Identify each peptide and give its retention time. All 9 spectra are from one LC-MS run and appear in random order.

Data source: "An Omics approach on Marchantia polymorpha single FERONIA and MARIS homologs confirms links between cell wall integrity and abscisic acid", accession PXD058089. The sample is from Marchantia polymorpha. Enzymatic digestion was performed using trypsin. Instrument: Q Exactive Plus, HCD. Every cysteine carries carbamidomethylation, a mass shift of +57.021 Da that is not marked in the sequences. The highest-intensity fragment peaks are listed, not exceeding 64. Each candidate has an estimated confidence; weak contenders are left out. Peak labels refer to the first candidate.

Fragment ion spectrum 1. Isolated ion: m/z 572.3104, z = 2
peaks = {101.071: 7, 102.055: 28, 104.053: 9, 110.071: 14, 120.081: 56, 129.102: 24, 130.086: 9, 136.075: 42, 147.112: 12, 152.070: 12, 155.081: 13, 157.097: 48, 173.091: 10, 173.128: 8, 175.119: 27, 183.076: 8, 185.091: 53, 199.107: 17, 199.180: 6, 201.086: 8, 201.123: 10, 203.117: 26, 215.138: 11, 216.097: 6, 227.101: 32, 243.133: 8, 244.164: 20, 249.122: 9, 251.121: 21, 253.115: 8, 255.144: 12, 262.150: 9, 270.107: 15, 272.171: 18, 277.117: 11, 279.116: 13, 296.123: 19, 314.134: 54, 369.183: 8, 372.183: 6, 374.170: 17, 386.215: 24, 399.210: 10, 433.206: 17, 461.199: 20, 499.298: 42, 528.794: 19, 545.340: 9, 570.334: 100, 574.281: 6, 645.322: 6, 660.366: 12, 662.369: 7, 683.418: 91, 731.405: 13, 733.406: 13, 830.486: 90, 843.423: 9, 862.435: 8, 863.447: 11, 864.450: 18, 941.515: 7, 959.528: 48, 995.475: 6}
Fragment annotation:
* 175.119 = y1 +R
* 272.171 = y2 +P
* 386.215 = y3 +N
* 499.298 = y4 +I
* 570.334 = y5 +A
* 683.418 = y6 +L
* 830.486 = y7 +F
* 959.528 = y8 +E
* 528.794 = y9++ +P
* 185.091 = b2 +SP
* 314.134 = b3 +E
* 461.199 = b4 +F
* 574.281 = b5 +L
* 645.322 = b6 +A
* 255.144 = y2-NH3
* 369.183 = y3-NH3
* 941.515 = y8-H2O
* 296.123 = b3-H2O
* 157.097 = a2
* 433.206 = a4
* 199.107 = internal PE-CO
* 227.101 = internal PE
* 249.122 = internal EF-CO
* 277.117 = internal EF
* 374.170 = internal PEF
* 102.055 = E immonium
* 120.081 = F immonium
Top candidate: SPEFLAINPR - confident, 99%
Retention time: 71.9 min

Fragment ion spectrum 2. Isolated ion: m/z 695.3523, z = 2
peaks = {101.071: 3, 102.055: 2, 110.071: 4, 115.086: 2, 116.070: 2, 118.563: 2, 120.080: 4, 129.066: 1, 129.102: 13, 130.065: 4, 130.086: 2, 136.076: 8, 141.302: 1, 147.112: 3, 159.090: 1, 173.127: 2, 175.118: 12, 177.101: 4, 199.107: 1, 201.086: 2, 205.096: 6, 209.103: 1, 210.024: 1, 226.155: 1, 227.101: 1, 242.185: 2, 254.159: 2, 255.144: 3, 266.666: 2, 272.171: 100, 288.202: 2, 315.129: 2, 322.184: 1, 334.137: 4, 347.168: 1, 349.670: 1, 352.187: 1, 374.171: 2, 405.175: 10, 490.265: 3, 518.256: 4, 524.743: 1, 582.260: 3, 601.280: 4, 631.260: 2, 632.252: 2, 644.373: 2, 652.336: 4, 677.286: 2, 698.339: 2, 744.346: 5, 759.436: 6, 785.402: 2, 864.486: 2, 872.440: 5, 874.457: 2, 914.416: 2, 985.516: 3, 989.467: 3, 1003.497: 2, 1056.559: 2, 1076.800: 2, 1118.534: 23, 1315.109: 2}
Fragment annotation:
* 175.118 = y1 +R
* 272.171 = y2 +P
* 631.260 = y5 +DED
* 744.346 = y6 +L
* 872.440 = y7 +K
* 985.516 = y8 +L
* 1056.559 = y9 +A
* 205.096 = b2 +GF
* 334.137 = b3 +E
* 405.175 = b4 +A
* 518.256 = b5 +L
* 759.436 = b7 +KL
* 874.457 = b8 +D
* 1003.497 = b9 +E
* 1118.534 = b10 +D
* 254.159 = y2-H2O
* 255.144 = y2-NH3
* 177.101 = a2
* 490.265 = a5
* 201.086 = internal EA
* 242.185 = internal LK
* 102.055 = E immonium
* 120.080 = F immonium
Top candidate: GFEALKLDEDPR - confident, 99%
Retention time: 64.8 min

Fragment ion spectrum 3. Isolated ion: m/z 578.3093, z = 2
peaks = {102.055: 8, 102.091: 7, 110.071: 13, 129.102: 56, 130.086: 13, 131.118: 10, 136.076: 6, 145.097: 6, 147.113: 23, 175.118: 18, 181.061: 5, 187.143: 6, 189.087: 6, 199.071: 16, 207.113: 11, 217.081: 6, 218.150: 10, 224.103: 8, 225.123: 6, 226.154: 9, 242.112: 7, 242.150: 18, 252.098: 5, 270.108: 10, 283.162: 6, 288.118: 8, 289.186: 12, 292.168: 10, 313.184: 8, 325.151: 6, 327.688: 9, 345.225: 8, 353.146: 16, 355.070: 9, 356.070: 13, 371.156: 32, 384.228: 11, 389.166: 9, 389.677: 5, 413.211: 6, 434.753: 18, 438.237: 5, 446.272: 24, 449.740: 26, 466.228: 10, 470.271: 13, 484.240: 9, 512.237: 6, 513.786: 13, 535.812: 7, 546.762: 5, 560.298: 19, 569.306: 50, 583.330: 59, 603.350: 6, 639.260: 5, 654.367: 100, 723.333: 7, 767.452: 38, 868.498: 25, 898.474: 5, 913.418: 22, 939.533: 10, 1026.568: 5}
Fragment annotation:
* 175.118 = y1 +R
* 345.225 = y3 +VA
* 446.272 = y4 +T
* 583.330 = y5 +H
* 292.168 = y5++
* 654.367 = y6 +A
* 327.688 = y6++
* 767.452 = y7 +I
* 384.228 = y7++
* 868.498 = y8 +T
* 434.753 = y8++
* 939.533 = y9 +A
* 470.271 = y9++
* 1026.568 = y10 +S
* 513.786 = y10++
* 217.081 = b2 +ES
* 288.118 = b3 +A
* 389.166 = b4 +T
* 283.162 = y5-H2O++
* 199.071 = b2-H2O
* 270.108 = b3-H2O
* 371.156 = b4-H2O
* 484.240 = b5-H2O
* 102.055 = a1
* 189.087 = a2
* 569.306 = precursor-H2O++
* 110.071 = H immonium
Top candidate: ESATIAHTVAR - confident, 99%
Retention time: 22.8 min

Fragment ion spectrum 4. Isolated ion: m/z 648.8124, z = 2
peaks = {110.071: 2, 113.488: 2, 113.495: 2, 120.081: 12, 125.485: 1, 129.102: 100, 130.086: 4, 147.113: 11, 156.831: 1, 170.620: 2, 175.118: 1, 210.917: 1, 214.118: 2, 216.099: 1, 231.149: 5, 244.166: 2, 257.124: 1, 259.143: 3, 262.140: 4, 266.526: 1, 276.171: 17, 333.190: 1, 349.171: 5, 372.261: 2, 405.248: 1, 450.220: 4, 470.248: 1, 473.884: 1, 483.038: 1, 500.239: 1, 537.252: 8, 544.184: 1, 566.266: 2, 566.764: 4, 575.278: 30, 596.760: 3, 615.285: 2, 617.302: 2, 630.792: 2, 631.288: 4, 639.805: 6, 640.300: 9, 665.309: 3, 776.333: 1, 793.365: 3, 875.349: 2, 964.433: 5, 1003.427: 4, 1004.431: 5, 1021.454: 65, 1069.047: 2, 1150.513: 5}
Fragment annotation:
* 147.113 = y1 +K
* 262.140 = y2 +D
* 349.171 = y3 +S
* 450.220 = y4 +T
* 537.252 = y5 +S
* 665.309 = y6 +Q
* 793.365 = y7 +Q
* 964.433 = y9 +GN
* 1021.454 = y10 +G
* 575.278 = y11++ +K
* 276.171 = b2 +FK
* 333.190 = b3 +G
* 1150.513 = b11
* 129.102 = y1-H2O
* 130.086 = y1-NH3
* 1004.431 = y10-NH3
* 259.143 = b2-NH3
* 615.285 = b6-NH3
* 639.805 = precursor-H2O++
* 640.300 = precursor-NH3++
* 216.099 = internal QS
* 257.124 = internal QQ
* 120.081 = F immonium
Top candidate: FKGGNQQSTSDK - confident, 99%
Retention time: 5.1 min

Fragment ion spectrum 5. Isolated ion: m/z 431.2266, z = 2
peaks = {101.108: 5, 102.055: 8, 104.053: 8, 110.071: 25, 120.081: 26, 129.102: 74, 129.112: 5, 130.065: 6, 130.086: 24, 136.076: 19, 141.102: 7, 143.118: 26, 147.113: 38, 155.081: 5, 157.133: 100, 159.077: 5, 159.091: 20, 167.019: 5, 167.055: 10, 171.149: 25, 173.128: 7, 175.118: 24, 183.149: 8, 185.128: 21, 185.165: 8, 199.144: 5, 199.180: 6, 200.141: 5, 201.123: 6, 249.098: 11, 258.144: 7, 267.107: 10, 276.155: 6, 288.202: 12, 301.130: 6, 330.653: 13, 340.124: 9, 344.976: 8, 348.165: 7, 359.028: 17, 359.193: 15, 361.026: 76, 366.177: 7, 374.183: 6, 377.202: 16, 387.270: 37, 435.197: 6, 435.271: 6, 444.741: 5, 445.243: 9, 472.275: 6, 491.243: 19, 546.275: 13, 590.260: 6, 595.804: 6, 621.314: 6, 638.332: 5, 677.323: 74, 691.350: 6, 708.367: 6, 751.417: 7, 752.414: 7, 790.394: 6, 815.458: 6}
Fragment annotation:
* 147.113 = y1 +K
* 276.155 = y2 +E
* 377.202 = y3 +T
* 491.243 = y4 +N
* 677.323 = y5 +W
* 185.128 = b2 +AL
* 129.102 = y1-H2O
* 130.086 = y1-NH3
* 258.144 = y2-H2O
* 359.193 = y3-H2O
* 330.653 = y5-NH3++
* 157.133 = a2
* 101.108 = K immonium
* 102.055 = E immonium
* 159.091 = W immonium
Top candidate: ALWNTEK - confident, 99%
Retention time: 40.8 min

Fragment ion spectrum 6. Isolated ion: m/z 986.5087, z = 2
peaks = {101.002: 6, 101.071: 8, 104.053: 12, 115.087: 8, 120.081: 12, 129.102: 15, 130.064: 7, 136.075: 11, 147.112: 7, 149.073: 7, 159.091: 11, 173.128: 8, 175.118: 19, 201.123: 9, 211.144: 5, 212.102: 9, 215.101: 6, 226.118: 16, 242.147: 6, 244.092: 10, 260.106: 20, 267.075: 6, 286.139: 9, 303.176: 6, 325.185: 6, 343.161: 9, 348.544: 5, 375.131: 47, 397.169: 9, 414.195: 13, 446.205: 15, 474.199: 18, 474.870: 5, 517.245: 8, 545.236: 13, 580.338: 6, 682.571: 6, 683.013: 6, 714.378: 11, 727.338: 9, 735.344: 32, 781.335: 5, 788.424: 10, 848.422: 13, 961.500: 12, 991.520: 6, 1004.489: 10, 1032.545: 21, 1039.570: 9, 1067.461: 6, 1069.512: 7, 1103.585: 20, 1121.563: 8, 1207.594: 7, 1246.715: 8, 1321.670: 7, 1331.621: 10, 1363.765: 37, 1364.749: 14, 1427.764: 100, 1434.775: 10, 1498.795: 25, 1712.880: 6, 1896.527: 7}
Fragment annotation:
* 175.118 = y1 +R
* 303.176 = y3 +GA
* 735.344 = y7
* 848.422 = y8 +I
* 961.500 = y9 +L
* 1032.545 = y10 +A
* 1103.585 = y11 +A
* 1427.764 = y14 +PNL
* 714.378 = y14++
* 1498.795 = y15 +A
* 1712.880 = y17 +DV
* 260.106 = b2 +MQ
* 375.131 = b3 +D
* 474.199 = b4 +V
* 545.236 = b5 +A
* 1363.765 = y14-CH4SO
* 446.205 = a4
* 517.245 = a5
* 212.102 = internal PN
* 215.101 = internal DV
* 244.092 = internal QD
* 286.139 = internal DVA
* 325.185 = internal PNL
* 343.161 = internal QDV
* 414.195 = internal QDVA
* 101.071 = Q immonium
* 104.053 = M immonium
Top candidate: MQDVAPNLAALIGEM(+15.99)VGAR - probable, 90%
Retention time: 91.7 min

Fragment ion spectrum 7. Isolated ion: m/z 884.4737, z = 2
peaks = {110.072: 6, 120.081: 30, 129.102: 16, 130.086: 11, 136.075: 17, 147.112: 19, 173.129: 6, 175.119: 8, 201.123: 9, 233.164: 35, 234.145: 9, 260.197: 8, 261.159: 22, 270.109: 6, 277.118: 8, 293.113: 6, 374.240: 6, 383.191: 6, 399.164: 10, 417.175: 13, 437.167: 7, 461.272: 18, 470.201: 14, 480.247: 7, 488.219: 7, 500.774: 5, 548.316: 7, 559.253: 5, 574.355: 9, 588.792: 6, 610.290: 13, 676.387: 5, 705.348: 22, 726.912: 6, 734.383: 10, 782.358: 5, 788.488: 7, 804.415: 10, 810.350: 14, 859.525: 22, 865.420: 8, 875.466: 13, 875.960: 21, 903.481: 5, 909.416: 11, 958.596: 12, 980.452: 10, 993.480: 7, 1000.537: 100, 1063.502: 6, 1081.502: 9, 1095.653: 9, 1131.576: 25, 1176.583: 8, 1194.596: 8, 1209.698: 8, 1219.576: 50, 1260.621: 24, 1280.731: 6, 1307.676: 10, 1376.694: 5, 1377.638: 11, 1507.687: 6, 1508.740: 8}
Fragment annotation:
* 147.112 = y1 +K
* 260.197 = y2 +I
* 374.240 = y3 +N
* 461.272 = y4 +S
* 574.355 = y5 +I
* 788.488 = y7 +TI
* 859.525 = y8 +A
* 958.596 = y9 +V
* 1095.653 = y10 +H
* 1209.698 = y11 +N
* 1280.731 = y12 +A
* 676.387 = y13++ +A
* 726.912 = y14++ +T
* 417.175 = b4
* 488.219 = b5 +A
* 559.253 = b6 +A
* 810.350 = b8 +NH
* 909.416 = b9 +V
* 980.452 = b10 +A
* 1081.502 = b11 +T
* 1194.596 = b12 +I
* 1307.676 = b13 +I
* 1508.740 = b15 +SN
* 129.102 = y1-H2O
* 130.086 = y1-NH3
* 399.164 = b4-H2O
* 470.201 = b5-H2O
* 1063.502 = b11-H2O
* 1176.583 = b12-H2O
* 588.792 = b12-H2O++
* 1376.694 = b14-H2O
* 782.358 = a8
* 875.466 = precursor-H2O++
* 875.960 = precursor-NH3++
* 110.072 = H immonium
* 120.081 = F immonium
Top candidate: (-17.03)-QGFTAANHVATIISNIK - confident, 99%
Further peaks fit a co-eluting peptide: LSSGYEMPVVGMGVWR, 2+, precursor 884.43. Ions: y1 175.119, b2 201.123, y6 705.348, y7 804.415, y8 903.481, y9 1000.537, y10 1131.576, y11 1260.621
Retention time: 87.6 min

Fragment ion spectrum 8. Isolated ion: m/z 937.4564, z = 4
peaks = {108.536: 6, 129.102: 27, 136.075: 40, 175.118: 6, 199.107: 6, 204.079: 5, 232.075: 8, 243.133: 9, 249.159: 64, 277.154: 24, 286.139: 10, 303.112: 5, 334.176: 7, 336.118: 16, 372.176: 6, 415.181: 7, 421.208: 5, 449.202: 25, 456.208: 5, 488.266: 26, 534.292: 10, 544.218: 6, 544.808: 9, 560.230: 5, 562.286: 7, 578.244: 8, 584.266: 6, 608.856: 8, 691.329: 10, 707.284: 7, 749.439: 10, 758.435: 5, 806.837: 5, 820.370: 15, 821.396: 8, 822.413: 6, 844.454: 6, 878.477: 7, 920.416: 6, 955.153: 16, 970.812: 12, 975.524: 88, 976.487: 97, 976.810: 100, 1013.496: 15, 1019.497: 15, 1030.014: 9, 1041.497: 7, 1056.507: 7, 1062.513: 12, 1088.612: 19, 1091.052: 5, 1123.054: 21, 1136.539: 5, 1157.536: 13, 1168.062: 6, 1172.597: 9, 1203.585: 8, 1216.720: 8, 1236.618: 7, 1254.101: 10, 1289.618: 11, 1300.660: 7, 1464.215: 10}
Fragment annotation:
* 175.118 = y1 +R
* 749.439 = y7
* 878.477 = y8 +E
* 975.524 = y9 +P
* 488.266 = y9++
* 1088.612 = y10 +L
* 544.808 = y10++
* 1216.720 = y11 +K
* 608.856 = y11++
* 758.435 = y14++ +EAV
* 844.454 = y16++ +GD
* 1030.014 = y19++ +M(+15.99)SH
* 1123.054 = y20++ +W
* 1172.597 = y21++ +V
* 1236.618 = y22++ +Q
* 1300.660 = y23++ +Q
* 1464.215 = y26++ +PTE
* 976.487 = y26+++
* 1019.497 = y27+++ +E
* 1062.513 = y28+++ +E
* 277.154 = b2 +LY
* 334.176 = b3 +G
* 449.202 = b4 +D
* 562.286 = b5 +L
* 691.329 = b6 +E
* 820.370 = b7 +E
* 1091.052 = y20-CH4SO++
* 249.159 = a2
* 421.208 = a4
* 534.292 = a5
* 199.107 = internal PT
* 243.133 = internal LE
* 286.139 = internal GDL
* 336.118 = internal YGD
* 372.176 = internal LEE
* 415.181 = internal GDLE
* 456.208 = internal PTEQ
* 584.266 = internal PTEQQ
* 136.075 = Y immonium
Top candidate: LYGDLEEPTEQQVWM(+15.99)SHGDEAVKLPEGFTVVAR - confident, 99%
Retention time: 85.6 min

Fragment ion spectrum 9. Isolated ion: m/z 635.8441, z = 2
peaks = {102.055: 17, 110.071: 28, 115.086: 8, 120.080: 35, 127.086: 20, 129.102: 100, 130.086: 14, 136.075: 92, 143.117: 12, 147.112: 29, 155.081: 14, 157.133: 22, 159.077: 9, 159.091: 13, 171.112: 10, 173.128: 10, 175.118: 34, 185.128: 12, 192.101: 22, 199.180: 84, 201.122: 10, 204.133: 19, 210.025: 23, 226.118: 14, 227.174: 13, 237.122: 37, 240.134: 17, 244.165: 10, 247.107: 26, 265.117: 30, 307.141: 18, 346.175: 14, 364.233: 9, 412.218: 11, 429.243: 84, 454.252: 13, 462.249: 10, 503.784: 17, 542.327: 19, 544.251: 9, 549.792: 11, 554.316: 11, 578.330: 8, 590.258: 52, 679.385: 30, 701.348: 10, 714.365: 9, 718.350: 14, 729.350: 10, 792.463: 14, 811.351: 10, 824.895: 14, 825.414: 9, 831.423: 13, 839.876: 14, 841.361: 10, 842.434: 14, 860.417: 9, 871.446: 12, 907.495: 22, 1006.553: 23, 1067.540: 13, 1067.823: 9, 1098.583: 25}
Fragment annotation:
* 147.112 = y1 +K
* 204.133 = y2 +G
* 429.243 = y4 +PQ
* 542.327 = y5 +L
* 679.385 = y6 +H
* 792.463 = y7 +L
* 907.495 = y8 +D
* 454.252 = y8++
* 1006.553 = y9 +V
* 503.784 = y9++
* 554.316 = y10++ +T
* 265.117 = b2 +YT
* 729.350 = b6
* 842.434 = b7 +L
* 1067.540 = b9 +PQ
* 129.102 = y1-H2O
* 130.086 = y1-NH3
* 412.218 = y4-NH3
* 247.107 = b2-H2O
* 346.175 = b3-H2O
* 237.122 = a2
* 173.128 = internal TV-CO
* 201.122 = internal TV
* 226.118 = internal PQ
* 364.233 = internal LHL
* 110.071 = H immonium
* 136.075 = Y immonium
Top candidate: YTVDLHLPQGK - confident, 99%
Retention time: 64.9 min